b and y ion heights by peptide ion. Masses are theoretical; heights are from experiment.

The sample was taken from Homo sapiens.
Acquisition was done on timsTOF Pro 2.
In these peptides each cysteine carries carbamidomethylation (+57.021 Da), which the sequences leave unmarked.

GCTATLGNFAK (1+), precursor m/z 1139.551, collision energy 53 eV
491.192 | 100 [b5+]
536.283 | 46 [y5+]
750.414 | 60 [y7+]
821.452 | 92 [y8+]
922.499 | 67 [y9+]

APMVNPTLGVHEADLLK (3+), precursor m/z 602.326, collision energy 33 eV
260.197 | 80 [y2+]
300.138 | 31 [b3+]
373.281 | 51 [y3+]
399.206 | 100 [b4+]
413.227 | 54 [y7++]
491.272 | 89 [y9++]
513.249 | 48 [b5+]
547.814 | 66 [y10++]
559.345 | 14 [y5+]
598.338 | 95 [y11++]
623.816 | 61 [b12++]
646.864 | 84 [y12++]
688.388 | 51 [y6+]
703.886 | 59 [y13++]
825.446 | 37 [y7+]
924.515 | 48 [y8+]
981.536 | 68 [y9+]
1094.620 | 30 [y10+]
1292.721 | 28 [y12+]

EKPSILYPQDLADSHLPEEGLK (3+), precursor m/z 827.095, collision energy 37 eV
317.218 | 89 [y3+]
355.198 | 67 [b3+]
446.261 | 85 [y4+]
555.314 | 47 [b5+]
668.398 | 64 [b6+]
672.356 | 67 [y6+]
779.393 | 20 [b14++]
785.440 | 36 [y7+]
824.912 | 100 [y15++]
831.461 | 45 [b7+]
904.465 | 48 [b16++]
906.444 | 82 [y16++]
962.986 | 90 [y17++]
1063.044 | 51 [y19++]
1111.571 | 79 [y20++]